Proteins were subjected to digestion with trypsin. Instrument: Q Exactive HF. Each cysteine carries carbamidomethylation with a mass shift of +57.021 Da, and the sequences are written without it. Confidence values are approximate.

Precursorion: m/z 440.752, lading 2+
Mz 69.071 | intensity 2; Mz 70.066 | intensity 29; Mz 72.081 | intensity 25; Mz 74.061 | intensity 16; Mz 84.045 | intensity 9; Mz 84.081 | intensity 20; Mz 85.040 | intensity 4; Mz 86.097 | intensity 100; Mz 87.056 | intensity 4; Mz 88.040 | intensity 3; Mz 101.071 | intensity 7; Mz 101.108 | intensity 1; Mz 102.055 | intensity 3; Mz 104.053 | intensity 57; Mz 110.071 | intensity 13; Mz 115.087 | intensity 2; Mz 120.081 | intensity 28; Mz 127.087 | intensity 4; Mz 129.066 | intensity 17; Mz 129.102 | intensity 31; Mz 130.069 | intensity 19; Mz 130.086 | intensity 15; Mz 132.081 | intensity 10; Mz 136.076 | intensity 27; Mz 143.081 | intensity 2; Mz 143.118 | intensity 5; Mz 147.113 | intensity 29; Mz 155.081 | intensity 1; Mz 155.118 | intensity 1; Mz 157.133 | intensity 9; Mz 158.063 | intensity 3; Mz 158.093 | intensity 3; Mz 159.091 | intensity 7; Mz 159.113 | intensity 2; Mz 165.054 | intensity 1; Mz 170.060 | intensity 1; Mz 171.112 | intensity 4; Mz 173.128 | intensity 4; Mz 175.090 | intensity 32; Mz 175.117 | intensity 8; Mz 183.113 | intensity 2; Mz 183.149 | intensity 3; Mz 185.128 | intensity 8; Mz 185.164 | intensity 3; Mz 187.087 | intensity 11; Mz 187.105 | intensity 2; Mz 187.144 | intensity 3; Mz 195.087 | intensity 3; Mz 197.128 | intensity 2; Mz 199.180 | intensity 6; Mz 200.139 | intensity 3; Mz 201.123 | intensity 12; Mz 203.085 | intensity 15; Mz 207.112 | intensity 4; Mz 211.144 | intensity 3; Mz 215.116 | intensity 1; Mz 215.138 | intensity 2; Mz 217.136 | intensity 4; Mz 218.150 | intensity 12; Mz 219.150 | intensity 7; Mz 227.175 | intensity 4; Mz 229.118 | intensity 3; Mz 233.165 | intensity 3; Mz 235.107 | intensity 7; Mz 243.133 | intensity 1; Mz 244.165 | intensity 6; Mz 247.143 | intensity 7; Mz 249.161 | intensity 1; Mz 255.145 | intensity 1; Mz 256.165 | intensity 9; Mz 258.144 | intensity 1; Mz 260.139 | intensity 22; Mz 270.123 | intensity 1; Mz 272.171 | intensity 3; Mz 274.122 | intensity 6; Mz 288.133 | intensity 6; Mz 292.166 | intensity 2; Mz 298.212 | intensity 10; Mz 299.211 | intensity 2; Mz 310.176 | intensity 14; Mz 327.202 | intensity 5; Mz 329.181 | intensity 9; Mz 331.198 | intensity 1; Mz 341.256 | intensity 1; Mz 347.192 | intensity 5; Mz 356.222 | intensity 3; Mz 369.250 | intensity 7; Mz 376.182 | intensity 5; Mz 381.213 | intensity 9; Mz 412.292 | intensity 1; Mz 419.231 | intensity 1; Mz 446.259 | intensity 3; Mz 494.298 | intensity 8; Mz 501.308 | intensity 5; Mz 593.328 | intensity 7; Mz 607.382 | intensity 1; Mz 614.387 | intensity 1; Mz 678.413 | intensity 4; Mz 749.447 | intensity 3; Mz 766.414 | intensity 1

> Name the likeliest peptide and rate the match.
MAAILAYK
Estimated probability: 0.99

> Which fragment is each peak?
y(1) = 147.113, y(2) = 310.176, y(3) = 381.213, y(4) = 494.298, y(5) = 607.382, y(6) = 678.413, b(2) = 203.085, b(3) = 274.122, y(1)-18 = 129.102, y(1)-17 = 130.086, y(2)-18 = 292.166, y(6)-17^2 = 331.198, a(2) = 175.090, internal AAI = 256.165, internal AIL = 298.212, internal AAIL = 369.250, immonium K-17 = 84.081, immonium L/I = 86.097, immonium K = 101.108, immonium M = 104.053, immonium Y = 136.076

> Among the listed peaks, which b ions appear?
b2 and b3.

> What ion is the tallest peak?
That peak, m/z 86.097, is immonium L/I: the immonium ion of leucine or isoleucine.

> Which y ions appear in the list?
y1, y2, y3, y4, y5 and y6.